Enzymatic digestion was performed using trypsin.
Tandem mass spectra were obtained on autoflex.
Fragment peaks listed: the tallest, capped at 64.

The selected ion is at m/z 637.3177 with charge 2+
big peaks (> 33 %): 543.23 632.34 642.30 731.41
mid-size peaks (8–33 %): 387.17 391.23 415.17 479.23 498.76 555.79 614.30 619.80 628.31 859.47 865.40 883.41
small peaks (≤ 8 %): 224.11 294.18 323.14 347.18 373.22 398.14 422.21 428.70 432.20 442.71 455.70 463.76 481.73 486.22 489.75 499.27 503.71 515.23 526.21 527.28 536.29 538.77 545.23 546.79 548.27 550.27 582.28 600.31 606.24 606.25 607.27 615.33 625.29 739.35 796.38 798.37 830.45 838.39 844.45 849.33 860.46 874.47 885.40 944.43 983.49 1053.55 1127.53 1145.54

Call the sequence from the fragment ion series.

Precursor: m/z 637.3177; charge: 2+; neutral mass: 1272.621 Da.

y fragments, read from the C-terminus, starting with one water and one proton (19.018):
y2 294.18: +275.16 = a gap that could be F + K
y3 391.23: +97.05 = P
y ion 632.34: +241.11 = a gap of unknown composition
y ion 731.41: +99.07 = V
y ion 859.47: +128.06 = Q
y ion 1053.55: +194.08 = a gap that could be G + H
Delta mass, final y ion to intact peptide (MH+): 220.08 = a gap that could be G + Y

b ladder from the N-terminus, baseline proton = 1.007:
b ion 415.17: +414.16 = a gap of unknown composition
b ion 543.23: +128.06 = Q
b ion 642.30: +99.07 = V
b ion 739.35: +97.05 = P
b ion 796.38: +57.03 = G
b ion 883.41: +87.03 = S
b ion 1127.53: +244.12 = a gap that could be F + P, or L/I + M
The last b ion falls 128.09 short of MH+ minus water, which corresponds to K

Across the two ladders, b 1127.53 to the complement of y 294.18: 147.07 = F

The steps fix <220.08><194.08>QVPGSPFK, where a mass stands for residues that they leave open.

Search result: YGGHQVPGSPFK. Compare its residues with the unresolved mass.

- YG: calculated 220.085, observed 220.08
- GH: calculated 194.080, observed 194.08
Calculated mass 1272.625 Da; observed 1272.621 Da.

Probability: 99%
Identified fragments: 294.18 y2, 391.23 y3, 632.34 y6, 731.41 y7, 859.47 y8, 498.76 y9 2+, 1053.55 y10, 527.28 y10 2+, 555.79 y11 2+, 415.17 b4, 543.23 b5, 642.30 b6, 739.35 b7, 796.38 b8, 883.41 b9, 1127.53 b11, 373.22 y3-H2O, 489.75 y9-H2O 2+, 526.21 b5-NH3, 865.40 b9-H2O, 481.73 b10-H2O 2+, 614.30 a6, 628.31 parent-H2O 2+